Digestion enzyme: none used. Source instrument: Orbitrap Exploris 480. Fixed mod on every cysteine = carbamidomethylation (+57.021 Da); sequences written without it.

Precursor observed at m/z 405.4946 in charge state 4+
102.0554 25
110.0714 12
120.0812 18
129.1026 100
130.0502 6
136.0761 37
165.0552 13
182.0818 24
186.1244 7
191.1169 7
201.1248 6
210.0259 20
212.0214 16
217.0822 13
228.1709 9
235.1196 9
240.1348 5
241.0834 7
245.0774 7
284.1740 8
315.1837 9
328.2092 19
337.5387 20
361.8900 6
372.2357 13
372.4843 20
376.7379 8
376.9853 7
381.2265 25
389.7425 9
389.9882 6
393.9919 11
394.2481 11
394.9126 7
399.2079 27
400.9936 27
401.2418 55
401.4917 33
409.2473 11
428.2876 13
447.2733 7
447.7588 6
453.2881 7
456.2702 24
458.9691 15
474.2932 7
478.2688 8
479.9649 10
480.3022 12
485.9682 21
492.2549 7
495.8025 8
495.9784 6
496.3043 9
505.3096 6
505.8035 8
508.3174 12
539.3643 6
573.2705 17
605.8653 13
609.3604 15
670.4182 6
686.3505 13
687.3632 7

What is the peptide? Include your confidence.
DEKKKGPKVTVKVY
Estimated confidence: 99%
Runners-up: none in contention

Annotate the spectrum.
102.0554 immonium E
136.0761 immonium Y
182.0818 y1
217.0822 a2
245.0774 b2
315.1837 b5²⁺
337.5387 b9³⁺
376.7379 y13⁴⁺
376.9853 y13⁴⁺ 13C
400.9936 prec-H2O⁴⁺
401.2418 prec-NH3⁴⁺
401.4917 prec-NH3⁴⁺ 13C
409.2473 y3
428.2876 int(KVTV)
447.7588 b8-NH3²⁺
456.2702 b8²⁺
458.9691 y12³⁺
479.9649 b13³⁺
480.3022 b13³⁺ 13C
495.8025 y9²⁺
496.3043 y9²⁺ 13C
505.8035 b9²⁺
508.3174 y4
605.8653 b11²⁺
609.3604 y5